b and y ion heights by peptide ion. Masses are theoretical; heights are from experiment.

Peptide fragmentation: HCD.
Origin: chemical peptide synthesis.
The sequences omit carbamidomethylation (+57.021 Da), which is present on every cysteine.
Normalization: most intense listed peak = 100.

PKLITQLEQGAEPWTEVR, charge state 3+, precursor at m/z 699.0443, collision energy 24
BEGIN PEAKS
175.119;3% = y1
226.155;5% = b2
274.187;7% = y2
339.239;2% = b3
345.682;2% = y5(2+)
394.208;66% = y6(2+)
397.760;2% = b7(2+)
403.230;4% = y3
452.323;9% = b4
458.730;4% = y7(2+)
462.282;5% = b8(2+)
504.278;10% = y4
526.311;12% = b9(2+)
553.371;4% = b5
554.822;7% = b10(2+)
586.788;7% = y10(2+)
590.340;9% = b11(2+)
651.310;2% = y11(2+)
654.862;47% = b12(2+)
681.429;7% = b6
690.357;9% = y5
703.388;3% = b13(2+)
707.852;2% = y12(2+)
787.410;100% = y6
794.513;8% = b7
822.405;2% = y14(2+)
911.473;1% = b16(2+)
916.452;19% = y7
923.556;10% = b8
987.489;7% = y8
1044.511;18% = y9
1051.615;5% = b9
1108.636;3% = b10
1172.569;7% = y10
1179.673;6% = b11
1301.612;2% = y11
1308.716;14% = b12
END PEAKS

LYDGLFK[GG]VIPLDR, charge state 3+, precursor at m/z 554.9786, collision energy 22
BEGIN PEAKS
175.119;1% = y1
250.645;14% = y4(2+)
277.155;6% = b2
307.187;4% = y5(2+)
392.182;2% = b3
403.230;1% = y3
449.203;1% = b4
476.250;2% = b7(2+)
477.790;3% = y7(2+)
500.283;100% = y4
525.785;8% = b8(2+)
551.324;4% = y8(2+)
562.287;5% = b5
582.327;8% = b9(2+)
613.367;11% = y5
636.377;2% = y10(2+)
693.891;17% = y11(2+)
709.356;5% = b6
712.435;6% = y6
775.422;6% = y12(2+)
951.493;3% = b7
1050.562;15% = b8
1163.646;2% = b9
END PEAKS

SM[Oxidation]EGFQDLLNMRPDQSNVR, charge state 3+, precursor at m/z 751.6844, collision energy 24
BEGIN PEAKS
175.119;3% = y1
235.075;35% = b2
364.117;15% = b3
421.139;5% = b4
486.254;7% = y8(2+)
551.775;3% = y9(2+)
568.207;6% = b5
603.321;5% = y5
608.796;13% = y10(2+)
665.338;10% = y11(2+)
696.266;4% = b6
719.826;2% = b12(2+)
721.880;17% = y12(2+)
779.394;28% = y13(2+)
811.293;2% = b7
815.401;4% = y7
843.423;42% = y14(2+)
916.957;25% = y15(2+)
924.377;2% = b8
945.468;62% = y16(2+)
1009.989;100% = y17(2+)
END PEAKS